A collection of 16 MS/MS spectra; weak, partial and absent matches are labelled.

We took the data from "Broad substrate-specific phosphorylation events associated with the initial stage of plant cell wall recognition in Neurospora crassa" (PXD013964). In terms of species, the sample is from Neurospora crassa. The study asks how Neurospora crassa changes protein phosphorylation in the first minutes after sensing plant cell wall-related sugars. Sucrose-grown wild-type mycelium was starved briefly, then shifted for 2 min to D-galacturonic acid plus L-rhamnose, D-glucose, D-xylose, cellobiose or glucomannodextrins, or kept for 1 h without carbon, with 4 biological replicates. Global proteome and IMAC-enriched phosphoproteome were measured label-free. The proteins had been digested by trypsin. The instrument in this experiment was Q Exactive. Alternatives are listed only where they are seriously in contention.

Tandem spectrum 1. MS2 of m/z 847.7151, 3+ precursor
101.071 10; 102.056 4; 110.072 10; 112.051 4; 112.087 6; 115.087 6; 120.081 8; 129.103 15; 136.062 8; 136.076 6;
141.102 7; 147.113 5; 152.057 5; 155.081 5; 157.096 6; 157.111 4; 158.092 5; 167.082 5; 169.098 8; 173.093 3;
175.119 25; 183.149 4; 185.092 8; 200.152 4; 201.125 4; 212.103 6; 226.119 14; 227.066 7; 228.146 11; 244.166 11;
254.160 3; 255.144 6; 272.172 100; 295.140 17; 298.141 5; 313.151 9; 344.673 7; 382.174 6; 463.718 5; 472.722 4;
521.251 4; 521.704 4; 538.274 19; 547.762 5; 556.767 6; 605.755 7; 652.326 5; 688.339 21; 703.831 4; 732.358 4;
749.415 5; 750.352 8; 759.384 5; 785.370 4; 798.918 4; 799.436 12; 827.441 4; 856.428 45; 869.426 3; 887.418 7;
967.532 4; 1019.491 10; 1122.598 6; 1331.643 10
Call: RAPGSS[+79.9663]PDHGPAPSQYPAPGSQSGR
Reliability: 65%
Other candidates: RAPGS[+79.9663]SPDHGPAPSQYPAPGSQSGR (20%)
The doubt is over which residue is modified.
From protein: Rho guanyl nucleotide exchange factor (rgf1, Q7SHY5)
Fragment annotation for the leading candidate: 856.428 is y9, 175.119 is y1, 688.339 is y7, 538.274 is b6-H3PO4, 295.140 is int. PSQ-H2O, 226.119 is int. APG, 228.146 is b2, 110.072 is Imm-H, 1019.491 is y10, 1331.643 is y13, 101.071 is Imm-Q, 313.151 is int. PSQ, 605.755 is b12(2+), 887.418 is b9-H3PO4, 344.673 is y7(2+), 556.767 is b12-H3PO4(2+), 136.076 is Imm-Y, 112.087 is Imm-R-NH3, 759.384 is y8, 158.092 is y1-NH3, 521.704 is b10(2+), 200.152 is a2, 472.722 is b10-H3PO4(2+), 521.251 is b11-H3PO4(2+)

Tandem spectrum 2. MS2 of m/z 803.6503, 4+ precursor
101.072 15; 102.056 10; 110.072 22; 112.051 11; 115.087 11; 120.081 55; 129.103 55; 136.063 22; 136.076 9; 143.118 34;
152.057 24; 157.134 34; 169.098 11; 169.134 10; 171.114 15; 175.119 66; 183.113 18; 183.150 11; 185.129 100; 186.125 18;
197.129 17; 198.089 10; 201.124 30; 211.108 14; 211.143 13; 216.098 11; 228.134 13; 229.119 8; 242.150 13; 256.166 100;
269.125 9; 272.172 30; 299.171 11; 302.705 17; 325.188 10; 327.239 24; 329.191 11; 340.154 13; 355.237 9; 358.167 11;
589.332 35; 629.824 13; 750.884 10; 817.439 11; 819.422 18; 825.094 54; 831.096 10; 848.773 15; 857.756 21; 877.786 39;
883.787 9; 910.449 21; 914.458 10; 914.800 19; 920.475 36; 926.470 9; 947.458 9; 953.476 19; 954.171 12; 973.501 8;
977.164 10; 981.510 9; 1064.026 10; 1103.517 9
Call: LAAVQSAPGSGRPAHAAIAEERSS[+79.9663]IDTLAER
Reliability: 45%
Other candidates: LAAVQSAPGSGRPAHAAIAEERS[+79.9663]SIDTLAER (30%); LAAVQS[+79.9663]APGSGRPAHAAIAEERSSIDTLAER (10%)
The doubt is over which residue is modified.
From protein: Bacteriophage T5 Orf172 DNA-binding domain-containing protein (NCU01211, Q1K834)
Fragment annotation for the leading candidate: 185.129 is b2, 256.166 is b3, 175.119 is y1, 589.332 is y5, 157.134 is a2, 327.239 is a4, 110.072 is Imm-H, 910.449 is y26(3+), 857.756 is y24(3+), 101.072 is Imm-Q, 242.150 is int. AAV, 629.824 is y11-H3PO4(2+), 358.167 is y3-NH3, 817.439 is y7, 299.171 is int. AVQ, 102.056 is Imm-E, 355.237 is b4, 973.501 is y9-H3PO4

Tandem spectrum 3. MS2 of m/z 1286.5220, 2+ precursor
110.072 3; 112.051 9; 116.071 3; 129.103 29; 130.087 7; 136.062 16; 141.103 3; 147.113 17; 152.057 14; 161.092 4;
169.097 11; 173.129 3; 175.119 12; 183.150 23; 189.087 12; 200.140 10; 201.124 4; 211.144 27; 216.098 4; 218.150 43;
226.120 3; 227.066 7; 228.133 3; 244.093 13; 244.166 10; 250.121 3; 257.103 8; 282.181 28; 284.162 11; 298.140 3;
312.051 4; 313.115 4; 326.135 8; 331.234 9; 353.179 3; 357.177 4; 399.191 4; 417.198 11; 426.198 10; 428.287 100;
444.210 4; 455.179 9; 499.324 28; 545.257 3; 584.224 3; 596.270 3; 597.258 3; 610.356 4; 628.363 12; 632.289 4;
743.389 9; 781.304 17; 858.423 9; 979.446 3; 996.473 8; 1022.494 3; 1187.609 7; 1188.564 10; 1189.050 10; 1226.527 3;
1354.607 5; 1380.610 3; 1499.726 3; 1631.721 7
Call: TSIDQSINYKDDS[+79.9663]S[+79.9663]DDEAPLAK
Reliability: 90%
Other candidates: none
Explained intensity: 67%
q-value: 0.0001
From protein: DNA topoisomerase I (NCU09118, V5IQ16)
Fragment annotation: 428.287 is y4, 218.150 is y2, 129.103 is y1-H2O, 499.324 is y5, 282.181 is int. APL, 211.144 is int. PL, 183.150 is int. PL-CO, 147.113 is y1, 244.093 is int. DQ, 628.363 is y6, 189.087 is b2, 284.162 is b3-H2O, 417.198 is b4, 169.097 is int. AP, 200.140 is y2-H2O, 331.234 is y3, 858.423 is y8, 743.389 is y7, 130.087 is y1-NH3, 632.289 is b6, 201.124 is y2-NH3, 610.356 is y6-H2O, 444.210 is int. SIDQ, 161.092 is a2, 357.177 is int. IDQ, 216.098 is int. QS, 399.191 is b4-H2O, 228.133 is int. IN, 141.103 is int. AP-CO, 298.140 is int. EAP, 545.257 is b5

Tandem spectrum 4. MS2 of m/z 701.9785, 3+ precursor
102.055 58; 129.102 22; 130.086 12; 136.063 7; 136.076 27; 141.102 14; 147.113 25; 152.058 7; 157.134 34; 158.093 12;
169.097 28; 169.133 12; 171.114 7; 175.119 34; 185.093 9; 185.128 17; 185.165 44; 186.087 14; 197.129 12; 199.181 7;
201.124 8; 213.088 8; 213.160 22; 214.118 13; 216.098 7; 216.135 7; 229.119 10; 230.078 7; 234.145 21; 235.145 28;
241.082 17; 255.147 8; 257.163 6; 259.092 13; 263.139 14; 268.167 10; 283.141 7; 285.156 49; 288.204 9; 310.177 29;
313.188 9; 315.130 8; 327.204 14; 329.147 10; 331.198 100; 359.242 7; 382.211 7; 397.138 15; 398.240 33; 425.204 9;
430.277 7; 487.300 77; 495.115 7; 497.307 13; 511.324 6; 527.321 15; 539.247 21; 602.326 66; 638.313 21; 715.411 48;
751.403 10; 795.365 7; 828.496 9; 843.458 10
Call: YVANS[+79.9663]GSSDGEEIIDGAALR
Reliability: 35%
Other candidates: YVANSGS[+79.9663]SDGEEIIDGAALR (25%); YVANSGSS[+79.9663]DGEEIIDGAALR (25%)
The doubt is over which residue is modified.
From protein: MFS transporter (NCU04656, Q1K6F9)
Fragment annotation for the leading candidate: 487.300 is y5, 602.326 is y6, 102.055 is Imm-E, 285.156 is int. VAN, 715.411 is y7, 175.119 is y1, 235.145 is a2, 136.076 is Imm-Y, 263.139 is b2, 158.093 is y1-NH3, 288.204 is y2, 313.188 is int. GAAL, 828.496 is y8, 315.130 is int. DGAA, 430.277 is y4, 359.242 is y3

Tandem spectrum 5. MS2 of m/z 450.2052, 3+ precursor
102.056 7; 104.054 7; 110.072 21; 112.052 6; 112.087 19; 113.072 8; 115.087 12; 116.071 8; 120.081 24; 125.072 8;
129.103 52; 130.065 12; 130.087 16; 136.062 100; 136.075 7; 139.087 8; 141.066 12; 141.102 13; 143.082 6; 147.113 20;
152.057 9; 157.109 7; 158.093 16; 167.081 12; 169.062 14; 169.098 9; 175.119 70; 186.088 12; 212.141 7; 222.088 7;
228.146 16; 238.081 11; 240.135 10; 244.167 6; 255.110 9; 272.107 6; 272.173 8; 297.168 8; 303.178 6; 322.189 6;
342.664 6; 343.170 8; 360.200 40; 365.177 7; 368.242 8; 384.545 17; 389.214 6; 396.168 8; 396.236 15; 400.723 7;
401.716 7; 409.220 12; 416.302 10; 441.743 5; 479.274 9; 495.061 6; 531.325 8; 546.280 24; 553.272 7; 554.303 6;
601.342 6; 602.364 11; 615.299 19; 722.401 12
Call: RAS[+79.9663]VTSNGSSFR
Reliability: 85%
Other candidates: RASVTS[+79.9663]NGSSFR (5%)
The doubt is over which residue is modified.
Explained intensity: 23%
From protein: Uncharacterized protein (NCU00388, Q7RYS2)
Fragment annotation for the leading candidate: 175.119 is y1, 120.081 is Imm-F, 112.087 is Imm-R-NH3, 158.093 is y1-NH3, 228.146 is b2, 396.236 is b4-H3PO4, 409.220 is y3, 297.168 is b3-H3PO4, 157.109 is y1-H2O, 553.272 is y5, 322.189 is y2

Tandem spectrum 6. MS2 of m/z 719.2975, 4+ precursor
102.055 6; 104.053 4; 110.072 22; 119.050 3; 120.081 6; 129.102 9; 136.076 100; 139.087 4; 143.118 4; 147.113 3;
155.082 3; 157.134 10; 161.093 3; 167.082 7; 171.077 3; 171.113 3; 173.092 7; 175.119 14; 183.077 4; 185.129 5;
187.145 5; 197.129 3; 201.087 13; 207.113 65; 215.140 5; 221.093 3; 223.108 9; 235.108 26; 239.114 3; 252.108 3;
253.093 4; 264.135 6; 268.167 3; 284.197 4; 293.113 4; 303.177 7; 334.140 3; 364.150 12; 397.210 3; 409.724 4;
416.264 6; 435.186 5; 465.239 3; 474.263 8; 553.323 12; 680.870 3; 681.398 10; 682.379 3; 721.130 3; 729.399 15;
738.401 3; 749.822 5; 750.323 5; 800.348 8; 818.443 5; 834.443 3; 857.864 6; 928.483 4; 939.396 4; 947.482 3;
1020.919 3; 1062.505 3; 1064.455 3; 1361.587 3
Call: AYEALTSYYDTHDS[+79.9663]DDEHQHLQR
Reliability: 95%
Other candidates: none
Explained intensity: 74%
From protein: Uncharacterized protein (NCU08006, Q7SAN5)
Fragment annotation: 136.076 is Imm-Y, 207.113 is a2, 235.108 is b2, 110.072 is Imm-H, 175.119 is y1, 201.087 is int. EA, 364.150 is b3, 553.323 is y4, 157.134 is int. AL-CO, 800.348 is b14-H3PO4(2+), 303.177 is y2, 173.092 is int. EA-CO, 857.864 is b15-H3PO4(2+), 416.264 is y3, 102.055 is Imm-E, 750.323 is y12-H3PO4(2+)+i, 215.140 is int. LT, 185.129 is int. AL, 749.822 is y12-H3PO4(2+), 187.145 is int. LT-CO, 818.443 is y6, 435.186 is b4, 939.396 is y15-H3PO4(2+), 293.113 is int. YE, 409.724 is y6(2+), 253.093 is int. HD, 183.077 is int. EA-H2O, 947.482 is y7, 197.129 is int. LT-H2O, 1062.505 is y8, 239.114 is int. TH, 1020.919 is y16-H3PO4(2+), 465.239 is y7-H2O(2+), 1064.455 is y17-H3PO4(2+), 1361.587 is y11-H3PO4

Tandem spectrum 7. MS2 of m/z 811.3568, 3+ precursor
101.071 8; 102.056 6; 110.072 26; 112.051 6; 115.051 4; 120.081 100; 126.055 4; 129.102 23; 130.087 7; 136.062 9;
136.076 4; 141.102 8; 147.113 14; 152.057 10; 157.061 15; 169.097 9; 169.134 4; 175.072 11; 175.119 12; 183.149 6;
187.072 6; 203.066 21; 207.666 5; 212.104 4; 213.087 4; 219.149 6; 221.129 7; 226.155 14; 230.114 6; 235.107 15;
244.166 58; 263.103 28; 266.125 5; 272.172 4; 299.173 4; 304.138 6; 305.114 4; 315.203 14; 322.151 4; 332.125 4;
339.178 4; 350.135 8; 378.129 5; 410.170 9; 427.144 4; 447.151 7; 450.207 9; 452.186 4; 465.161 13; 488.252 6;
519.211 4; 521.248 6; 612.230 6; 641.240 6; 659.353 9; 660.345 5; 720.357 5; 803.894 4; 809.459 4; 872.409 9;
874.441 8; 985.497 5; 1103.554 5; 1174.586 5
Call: SDFDFVPSHQATQSQGS[+79.9663]FAAPK
Reliability: 80%
Other candidates: SDFDFVPSHQATQS[+79.9663]QGSFAAPK (20%)
The doubt is over which residue is modified.
From protein: EF hand domain-containing protein (NCU09469, Q7SC12)
Fragment annotation for the leading candidate: 120.081 is Imm-F, 244.166 is y2, 263.103 is int. DF, 110.072 is Imm-H, 129.102 is y1-H2O, 203.066 is b2, 235.107 is int. DF-CO, 226.155 is y2-H2O, 315.203 is y3, 147.113 is y1, 465.161 is b4, 175.072 is a2, 410.170 is int. FDF, 659.353 is y7-H3PO4, 169.097 is int. AP, 450.207 is int. PSHQ, 350.135 is b3, 874.441 is y9-H3PO4, 141.102 is int. AP-CO, 101.071 is Imm-Q, 447.151 is b4-H2O, 130.087 is y1-NH3, 230.114 is int. TQ, 612.230 is b5, 304.138 is int. PSH-H2O, 521.248 is int. PSHQA, 378.129 is int. DFD, 720.357 is y14-H3PO4(2+), 266.125 is int. HQ, 1174.586 is y12-H3PO4, 1103.554 is y11-H3PO4, 332.125 is b3-H2O, 322.151 is int. PSH, 212.104 is int. TQ-H2O

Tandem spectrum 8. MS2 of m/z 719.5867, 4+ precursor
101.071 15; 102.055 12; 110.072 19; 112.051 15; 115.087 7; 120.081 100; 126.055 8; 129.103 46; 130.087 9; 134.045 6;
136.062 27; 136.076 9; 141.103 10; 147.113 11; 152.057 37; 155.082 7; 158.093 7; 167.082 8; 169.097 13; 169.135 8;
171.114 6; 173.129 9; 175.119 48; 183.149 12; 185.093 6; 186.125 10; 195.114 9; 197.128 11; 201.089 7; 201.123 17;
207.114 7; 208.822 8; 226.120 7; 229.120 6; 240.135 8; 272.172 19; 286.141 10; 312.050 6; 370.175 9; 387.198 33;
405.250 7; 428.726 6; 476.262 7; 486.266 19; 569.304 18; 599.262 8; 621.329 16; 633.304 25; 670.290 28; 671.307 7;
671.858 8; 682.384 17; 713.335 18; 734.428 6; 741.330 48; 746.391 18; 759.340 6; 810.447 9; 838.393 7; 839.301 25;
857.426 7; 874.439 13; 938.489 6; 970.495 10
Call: DSGRGGS[+79.9663]AAPPPLKEGEDSLQIM[+15.9949]VPDR
Reliability: 50%
Other candidates: DS[+79.9663]GRGGSAAPPPLKEGEDSLQIM[+15.9949]VPDR (40%)
The doubt is over which residue is modified.
From protein: Far upstream element-binding protein 2 (NCU09352, Q7S2N6)
Fragment annotation for the leading candidate: 175.119 is y1, 741.330 is b9-H3PO4, 387.198 is y3, 670.290 is b8-H3PO4, 839.301 is b9, 633.304 is y5, 486.266 is y4, 746.391 is y6, 569.304 is y5-CH4SO, 682.384 is y6-CH4SO, 101.071 is Imm-Q, 874.439 is y7, 102.055 is Imm-E, 970.495 is y17(2+), 810.447 is y7-CH4SO, 370.175 is y3-NH3, 599.262 is b7-H3PO4, 240.135 is int. AAP, 857.426 is y7-NH3, 838.393 is b10-H3PO4, 405.250 is int. PPPL, 158.093 is y1-NH3, 938.489 is y17-CH4SO(2+), 428.726 is y7-H2O(2+)

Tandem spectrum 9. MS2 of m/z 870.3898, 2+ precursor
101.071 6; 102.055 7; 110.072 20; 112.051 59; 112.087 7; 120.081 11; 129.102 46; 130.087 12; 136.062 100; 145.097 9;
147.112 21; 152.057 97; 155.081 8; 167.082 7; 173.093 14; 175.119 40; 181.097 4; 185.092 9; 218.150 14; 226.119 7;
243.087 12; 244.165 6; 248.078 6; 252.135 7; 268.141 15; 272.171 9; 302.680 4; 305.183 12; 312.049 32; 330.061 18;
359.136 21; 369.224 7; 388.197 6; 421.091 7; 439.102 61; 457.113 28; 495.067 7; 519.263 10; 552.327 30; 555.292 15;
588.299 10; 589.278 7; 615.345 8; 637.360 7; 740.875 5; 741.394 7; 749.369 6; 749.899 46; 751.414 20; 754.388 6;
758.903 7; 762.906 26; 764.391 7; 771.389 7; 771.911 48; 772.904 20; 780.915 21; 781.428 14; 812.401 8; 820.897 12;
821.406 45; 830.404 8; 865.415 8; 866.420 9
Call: [-17.0265]-QRPAT[+79.9663]ATGMASGTAASAK
Reliability: 55%
Other candidates: [-17.0265]-QRPATAT[+79.9663]GMASGTAASAK (20%); [-17.0265]-QRPATATGMAS[+79.9663]GTAASAK (5%)
The doubt is over which residue is modified.
From protein: Borealin N-terminal domain-containing protein (NCU02983, Q1K945)
Fragment annotation for the leading candidate: 129.102 is y1-H2O, 821.406 is parent-H3PO4(2+), 147.112 is y1, 268.141 is b2, 218.150 is y2, 130.087 is y1-NH3, 305.183 is y3, 588.299 is y7-NH3, 519.263 is b5-H3PO4, 112.087 is Imm-R-NH3, 101.071 is Imm-Q

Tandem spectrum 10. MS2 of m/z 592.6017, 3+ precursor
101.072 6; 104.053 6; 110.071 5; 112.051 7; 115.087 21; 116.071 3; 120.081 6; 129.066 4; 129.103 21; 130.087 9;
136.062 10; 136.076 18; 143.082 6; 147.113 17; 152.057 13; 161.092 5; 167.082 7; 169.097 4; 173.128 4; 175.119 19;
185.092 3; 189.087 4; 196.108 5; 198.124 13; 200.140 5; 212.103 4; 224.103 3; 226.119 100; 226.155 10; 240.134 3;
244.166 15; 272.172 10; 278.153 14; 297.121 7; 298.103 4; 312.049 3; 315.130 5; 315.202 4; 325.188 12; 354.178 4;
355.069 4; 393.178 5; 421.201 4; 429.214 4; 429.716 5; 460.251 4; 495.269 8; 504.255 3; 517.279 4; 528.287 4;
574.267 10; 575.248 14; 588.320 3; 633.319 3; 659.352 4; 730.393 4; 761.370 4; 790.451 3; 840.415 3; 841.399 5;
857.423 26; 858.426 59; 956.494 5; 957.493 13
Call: TSTSSTTAS[+79.9663]AAAAAAMAPK
Reliability: 25%
Other candidates: TSTS[+79.9663]STTASAAAAAAMAPK (15%); TSTSS[+79.9663]TTASAAAAAAMAPK (15%); TSTSSTT[+79.9663]ASAAAAAAMAPK (10%)
The doubt is over which residue is modified.
Fragment annotation for the leading candidate: 129.103 is y1-H2O, 147.113 is y1, 244.166 is y2, 226.155 is y2-H2O, 130.087 is y1-NH3, 104.053 is Imm-M, 161.092 is a2, 315.202 is y3, 189.087 is b2, 429.214 is y4-NH3, 730.393 is y8, 659.352 is y7, 517.279 is y5, 588.320 is y6

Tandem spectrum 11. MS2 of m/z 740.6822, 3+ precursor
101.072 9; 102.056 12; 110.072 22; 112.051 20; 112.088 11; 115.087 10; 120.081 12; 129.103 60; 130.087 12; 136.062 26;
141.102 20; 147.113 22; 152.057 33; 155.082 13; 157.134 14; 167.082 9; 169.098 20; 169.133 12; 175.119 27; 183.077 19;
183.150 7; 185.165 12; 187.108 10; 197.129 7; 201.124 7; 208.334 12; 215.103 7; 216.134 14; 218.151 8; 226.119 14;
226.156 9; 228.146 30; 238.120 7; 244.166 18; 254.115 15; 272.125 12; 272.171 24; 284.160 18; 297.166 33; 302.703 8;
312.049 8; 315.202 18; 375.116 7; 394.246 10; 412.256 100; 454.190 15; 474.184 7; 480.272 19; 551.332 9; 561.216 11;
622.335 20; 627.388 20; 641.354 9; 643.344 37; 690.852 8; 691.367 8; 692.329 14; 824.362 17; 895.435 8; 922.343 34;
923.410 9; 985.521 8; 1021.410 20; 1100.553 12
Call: RAS[+79.9663]PSGNDGVVDGSDVSKPPAK
Reliability: 95%
Other candidates: none
Explained intensity: 42%
From protein: Myb-like domain-containing protein (NCU01991, Q7SFP0)
Fragment annotation: 412.256 is y4, 129.103 is y1-H2O, 922.343 is b9, 297.166 is b3-H3PO4, 228.146 is b2, 147.113 is y1, 627.388 is y6, 1021.410 is b10, 315.202 is y3, 824.362 is b9-H3PO4, 130.087 is y1-NH3, 1100.553 is y11, 272.125 is int. DGV, 561.216 is b5-H2O, 112.088 is Imm-R-NH3, 394.246 is y4-H2O, 985.521 is y10, 218.151 is y2, 375.116 is int. DGSD, 201.124 is y2-NH3, 474.184 is b4-H2O

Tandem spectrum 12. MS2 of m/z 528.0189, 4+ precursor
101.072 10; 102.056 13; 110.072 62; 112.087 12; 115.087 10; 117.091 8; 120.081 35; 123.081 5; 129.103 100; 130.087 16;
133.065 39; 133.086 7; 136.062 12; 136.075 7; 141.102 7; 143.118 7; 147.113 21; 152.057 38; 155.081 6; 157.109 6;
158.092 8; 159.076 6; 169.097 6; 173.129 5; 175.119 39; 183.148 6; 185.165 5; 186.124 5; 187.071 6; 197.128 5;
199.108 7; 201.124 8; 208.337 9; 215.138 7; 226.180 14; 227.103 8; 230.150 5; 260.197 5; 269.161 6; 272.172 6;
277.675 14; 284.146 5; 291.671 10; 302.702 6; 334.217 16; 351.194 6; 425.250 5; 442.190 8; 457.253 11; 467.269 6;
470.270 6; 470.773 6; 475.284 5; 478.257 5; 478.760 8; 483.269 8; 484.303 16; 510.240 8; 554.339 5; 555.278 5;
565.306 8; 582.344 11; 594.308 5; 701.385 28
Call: KRES[+79.9663]VIEADATKPESQIK
Reliability: 85%
Other candidates: none
Explained intensity: 33%
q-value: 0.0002
From protein: PHD-type domain-containing protein (NCU00070, Q7RX80)
Fragment annotation: 129.103 is y1-H2O, 701.385 is y6, 147.113 is y1, 130.087 is y1-NH3, 102.056 is Imm-E, 112.087 is Imm-R-NH3, 582.344 is b5-H3PO4, 457.253 is y8-NH3(2+), 291.671 is b5-H3PO4(2+), 101.072 is Imm-Q, 483.269 is b4-H3PO4, 351.194 is y6(2+), 475.284 is y4, 594.308 is y11(2+), 260.197 is y2

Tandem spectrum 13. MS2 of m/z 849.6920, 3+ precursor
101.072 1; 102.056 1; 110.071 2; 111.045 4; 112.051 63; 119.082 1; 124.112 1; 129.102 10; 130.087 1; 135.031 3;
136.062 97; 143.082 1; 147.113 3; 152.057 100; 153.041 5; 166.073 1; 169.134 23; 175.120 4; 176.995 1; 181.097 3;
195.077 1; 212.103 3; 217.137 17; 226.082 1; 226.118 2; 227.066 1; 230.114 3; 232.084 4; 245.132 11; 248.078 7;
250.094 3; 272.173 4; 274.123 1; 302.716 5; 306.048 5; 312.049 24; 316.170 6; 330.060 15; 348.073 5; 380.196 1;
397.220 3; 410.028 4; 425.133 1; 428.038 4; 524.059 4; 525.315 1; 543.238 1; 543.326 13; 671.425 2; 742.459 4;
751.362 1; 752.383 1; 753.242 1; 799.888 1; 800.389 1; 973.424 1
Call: LMAATQEES[+79.9663]DEEM[+15.9949]EDAKPNGKK
Reliability: 50%
Other candidates: LMAAT[+79.9663]QEESDEEM[+15.9949]EDAKPNGKK (40%)
The doubt is over which residue is modified.
From protein: FK506-binding protein 4 (fkr-4, Q7SCN0)
Fragment annotation for the leading candidate: 217.137 is a2, 543.326 is y5, 245.132 is b2, 129.102 is y1-H2O, 316.170 is b3, 742.459 is y7, 147.113 is y1, 671.425 is y6, 101.072 is Imm-Q, 130.087 is y1-NH3, 102.056 is Imm-E

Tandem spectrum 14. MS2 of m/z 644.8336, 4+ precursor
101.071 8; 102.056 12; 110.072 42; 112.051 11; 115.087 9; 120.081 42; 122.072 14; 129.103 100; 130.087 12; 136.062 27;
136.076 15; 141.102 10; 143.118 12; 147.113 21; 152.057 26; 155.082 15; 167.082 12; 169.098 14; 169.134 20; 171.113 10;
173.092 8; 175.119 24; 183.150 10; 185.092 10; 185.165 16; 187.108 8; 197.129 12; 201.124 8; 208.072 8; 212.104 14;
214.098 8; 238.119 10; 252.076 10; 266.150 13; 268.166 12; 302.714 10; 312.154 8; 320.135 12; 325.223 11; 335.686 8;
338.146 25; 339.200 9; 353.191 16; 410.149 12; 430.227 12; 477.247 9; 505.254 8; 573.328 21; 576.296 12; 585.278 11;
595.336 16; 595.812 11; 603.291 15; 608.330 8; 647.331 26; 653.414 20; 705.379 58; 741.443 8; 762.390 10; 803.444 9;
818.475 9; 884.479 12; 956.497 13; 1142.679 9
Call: EAHPPAPNTT[+79.9663]PGLAPVKIPSTTATK
Reliability: 65%
Other candidates: EAHPPAPNT[+79.9663]TPGLAPVKIPSTTATK (25%)
The doubt is over which residue is modified.
From protein: Vacuolar membrane-associated protein iml1 (iml1, Q7S9J6)
Fragment annotation for the leading candidate: 129.103 is y1-H2O, 705.379 is y7, 110.072 is Imm-H, 338.146 is b3, 147.113 is y1, 353.191 is y7(2+), 603.291 is b6, 266.150 is int. PPA, 268.166 is int. PGL, 130.087 is y1-NH3, 102.056 is a1, 320.135 is b3-H2O, 325.223 is int. PVK, 585.278 is b6-H2O, 1142.679 is y11, 477.247 is int. PPAPN, 173.092 is a2, 608.330 is y6

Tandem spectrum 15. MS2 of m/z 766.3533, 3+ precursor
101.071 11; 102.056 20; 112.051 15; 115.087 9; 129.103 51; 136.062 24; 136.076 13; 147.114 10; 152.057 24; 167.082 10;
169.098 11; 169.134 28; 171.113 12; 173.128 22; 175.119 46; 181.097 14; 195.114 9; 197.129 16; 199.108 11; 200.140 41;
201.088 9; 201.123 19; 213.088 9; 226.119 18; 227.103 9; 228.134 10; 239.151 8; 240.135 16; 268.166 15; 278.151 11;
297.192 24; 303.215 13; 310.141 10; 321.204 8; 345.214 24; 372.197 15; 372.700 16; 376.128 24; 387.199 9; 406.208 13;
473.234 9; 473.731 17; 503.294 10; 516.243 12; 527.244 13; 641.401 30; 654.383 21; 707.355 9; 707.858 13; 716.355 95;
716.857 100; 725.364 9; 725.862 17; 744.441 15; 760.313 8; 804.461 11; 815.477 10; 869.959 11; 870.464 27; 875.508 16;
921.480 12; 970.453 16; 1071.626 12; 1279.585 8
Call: AVS[+79.9663]PS[+79.9663]PEPTAEPVAYPAKPTK
Reliability: 65%
Other candidates: AVS[+79.9663]PSPEPT[+79.9663]AEPVAYPAKPTK (15%); AVSPS[+79.9663]PEPT[+79.9663]AEPVAYPAKPTK (5%)
The doubt is over which residue is modified.
From protein: Uncharacterized protein (NCU07949, V5IM83)
Fragment annotation for the leading candidate: 129.103 is y1-H2O, 641.401 is y6, 345.214 is y3, 102.056 is Imm-E, 240.135 is b3-H3PO4, 875.508 is y8, 136.076 is Imm-Y, 1071.626 is y10, 171.113 is b2, 804.461 is y7, 147.114 is y1, 321.204 is y6(2+)

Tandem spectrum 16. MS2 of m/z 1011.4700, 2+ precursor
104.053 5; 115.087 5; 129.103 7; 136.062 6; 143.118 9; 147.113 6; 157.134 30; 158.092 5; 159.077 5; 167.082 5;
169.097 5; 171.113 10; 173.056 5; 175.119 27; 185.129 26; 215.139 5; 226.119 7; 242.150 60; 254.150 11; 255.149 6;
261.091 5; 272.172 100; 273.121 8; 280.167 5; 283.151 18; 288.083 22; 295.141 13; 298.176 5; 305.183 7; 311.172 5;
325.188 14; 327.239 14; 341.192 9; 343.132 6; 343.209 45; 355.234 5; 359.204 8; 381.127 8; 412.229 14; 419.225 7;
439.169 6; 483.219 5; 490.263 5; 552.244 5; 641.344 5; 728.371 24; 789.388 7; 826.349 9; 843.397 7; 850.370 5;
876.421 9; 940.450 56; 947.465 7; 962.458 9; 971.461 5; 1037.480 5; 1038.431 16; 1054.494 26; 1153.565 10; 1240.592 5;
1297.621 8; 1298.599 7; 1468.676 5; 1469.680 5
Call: AIGLTGNGSVNPDSTQAS[+79.9663]PR
Reliability: 99%
Other candidates: none
Explained intensity: 63%
From protein: Lysophospholipase nte1 (nte1, Q7S8J1)
Fragment annotation: 272.172 is y2, 242.150 is b3, 940.450 is y9-H3PO4, 157.134 is a2, 175.119 is y1, 185.129 is b2, 1054.494 is y10-H3PO4, 728.371 is y7-H3PO4, 1038.431 is y9, 327.239 is a4, 412.229 is y4-H3PO4, 171.113 is int. IG, 1153.565 is y11-H3PO4, 143.118 is int. IG-CO, 826.349 is y7, 341.192 is y3-H3PO4, 1297.621 is y13-H3PO4, 273.121 is int. TGN, 843.397 is y8-H3PO4, 439.169 is y3, 255.149 is y2-NH3, 159.077 is int. TG, 1469.680 is y15-H3PO4+i, 215.139 is int. LT, 311.172 is int. VNP, 1240.592 is y12-H3PO4, 158.092 is y1-NH3, 355.234 is b4, 1468.676 is y15-H3PO4